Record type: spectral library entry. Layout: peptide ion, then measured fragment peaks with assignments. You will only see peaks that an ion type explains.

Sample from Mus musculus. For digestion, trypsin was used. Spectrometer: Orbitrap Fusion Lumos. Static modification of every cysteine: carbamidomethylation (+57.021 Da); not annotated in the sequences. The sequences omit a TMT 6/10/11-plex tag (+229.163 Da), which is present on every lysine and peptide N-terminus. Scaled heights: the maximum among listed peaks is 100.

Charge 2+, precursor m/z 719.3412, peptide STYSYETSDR
-----
136.076,"29" (imm. Y)
158.093,"19" (y1-NH3)
175.119,"100" (y1)
203.067,"5" (int. SD)
230.171,"67" (cleaved tag)
265.119,"5" (int. TY)
273.120,"8" (y2-NH3)
289.208,"9" (a1)
290.147,"9" (y2)
317.203,"19" (b1)
390.256,"10" (a2)
418.250,"18" (b2)
461.199,"5" (y4-NH3)
478.226,"22" (y4)
553.318,"11" (a3)
581.315,"19" (b3)
640.352,"6" (a4)
650.335,"19" (b4-H2O)
668.346,"42" (b4)
710.335,"11" (precursor-H2O++)
803.415,"17" (a5)
831.410,"20" (b5)
857.365,"12" (y7)
932.456,"11" (a6)
960.451,"19" (b6)
1020.429,"8" (y8)
1061.498,"7" (b7)
-----
Probability: 0.99

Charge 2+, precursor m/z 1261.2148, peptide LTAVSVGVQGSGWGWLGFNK
-----
159.092,"8" (imm. W)
186.087,"5" (int. QG)
230.170,"100" (cleaved tag)
315.260,"19" (a1)
343.255,"34" (b1)
376.276,"16" (y1)
416.307,"6" (a2)
444.302,"38" (b2)
473.291,"4" (y2-NH3)
487.345,"14" (a3)
490.319,"20" (y2)
497.329,"9" (b3-H2O)
515.339,"67" (b3)
586.414,"13" (a4)
614.409,"40" (b4)
637.387,"8" (y3)
683.429,"18" (b5-H2O)
694.409,"31" (y4)
701.441,"38" (b5)
772.513,"5" (a6)
782.498,"7" (b6-H2O)
800.510,"8" (b6)
807.492,"19" (y5)
857.530,"18" (b7)
928.604,"6" (a8)
956.598,"5" (b8)
993.573,"8" (y6)
1050.594,"13" (y7)
1437.752,"4" (y11)
-----
Probability: 0.90